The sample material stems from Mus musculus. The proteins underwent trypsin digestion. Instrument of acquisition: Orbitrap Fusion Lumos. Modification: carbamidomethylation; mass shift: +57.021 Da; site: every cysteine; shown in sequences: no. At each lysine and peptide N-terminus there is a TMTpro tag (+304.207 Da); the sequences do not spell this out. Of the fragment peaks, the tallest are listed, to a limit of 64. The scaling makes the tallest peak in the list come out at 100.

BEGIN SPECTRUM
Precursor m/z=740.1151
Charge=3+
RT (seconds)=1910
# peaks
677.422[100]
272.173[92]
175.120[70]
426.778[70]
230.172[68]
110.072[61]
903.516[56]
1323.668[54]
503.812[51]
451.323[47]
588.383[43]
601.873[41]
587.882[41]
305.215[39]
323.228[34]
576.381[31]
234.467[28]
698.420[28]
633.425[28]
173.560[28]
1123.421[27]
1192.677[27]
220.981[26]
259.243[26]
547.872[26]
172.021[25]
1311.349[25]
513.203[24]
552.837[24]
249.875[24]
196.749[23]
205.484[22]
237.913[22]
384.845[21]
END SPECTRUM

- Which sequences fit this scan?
  KDPGPVIPEPEK
ID confidence: very high

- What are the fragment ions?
  y3 677.422, b2^2 426.778, y5 903.516, b4^2 503.812, y1 451.323, b6^2 601.873, tag ion 305.215, b8-NH3^2 698.420

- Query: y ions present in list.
  y1, y3 and y5.

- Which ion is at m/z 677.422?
  At m/z 677.422 the ion is y3, which denotes the last 3 residues (PEK), charge 1+.